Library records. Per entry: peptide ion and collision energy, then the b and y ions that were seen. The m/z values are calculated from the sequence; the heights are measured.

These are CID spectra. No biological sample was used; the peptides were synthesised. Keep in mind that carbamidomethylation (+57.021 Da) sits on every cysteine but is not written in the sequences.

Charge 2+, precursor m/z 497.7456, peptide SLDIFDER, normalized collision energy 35
175.119 ; intensité 20 (y_1)
201.123 ; intensité 240 (b_2)
304.162 ; intensité 100 (y_2)
316.150 ; intensité 250 (b_3)
397.688 ; intensité 30 (y_6(2+))
419.188 ; intensité 140 (y_3)
429.234 ; intensité 270 (b_4)
454.230 ; intensité 10 (y_7(2+))
566.257 ; intensité 639 (y_4)
576.303 ; intensité 70 (b_5)
679.341 ; intensité 220 (y_5)
691.330 ; intensité 60 (b_6)
794.368 ; intensité 999 (y_6)
820.372 ; intensité 10 (b_7)

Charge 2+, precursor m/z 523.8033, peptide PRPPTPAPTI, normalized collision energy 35
233.150 ; intensité 50 (y_2)
254.161 ; intensité 270 (b_2)
323.687 ; intensité 20 (b_6(2+))
330.202 ; intensité 509 (y_3)
359.206 ; intensité 50 (b_7(2+))
401.239 ; intensité 20 (y_4)
407.732 ; intensité 210 (b_8(2+))
458.256 ; intensité 400 (b_9(2+))
498.292 ; intensité 170 (y_5)
549.314 ; intensité 260 (b_5)
717.404 ; intensité 999 (b_7)
793.445 ; intensité 340 (y_8)
915.505 ; intensité 30 (b_9)

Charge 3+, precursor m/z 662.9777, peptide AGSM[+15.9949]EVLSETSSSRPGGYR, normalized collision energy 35
363.133 ; intensité 10 (b_4)
396.709 ; intensité 10 (y_7(2+))
440.225 ; intensité 30 (y_8(2+))
483.741 ; intensité 30 (y_9(2+))
492.176 ; intensité 40 (b_5)
534.265 ; intensité 110 (y_10(2+))
549.278 ; intensité 40 (y_5)
591.244 ; intensité 210 (b_6)
598.786 ; intensité 180 (y_11(2+))
642.302 ; intensité 460 (y_12(2+))
698.844 ; intensité 999 (y_13(2+))
704.328 ; intensité 50 (b_7)
705.379 ; intensité 10 (y_6)
719.828 ; intensité 20 (b_14(2+))
748.379 ; intensité 509 (y_14(2+))
791.360 ; intensité 10 (b_8)
812.900 ; intensité 500 (y_15(2+))
879.443 ; intensité 30 (y_8)
886.418 ; intensité 140 (y_16(2+))
920.403 ; intensité 20 (b_9)
929.934 ; intensité 50 (y_17(2+))
958.444 ; intensité 30 (y_18(2+))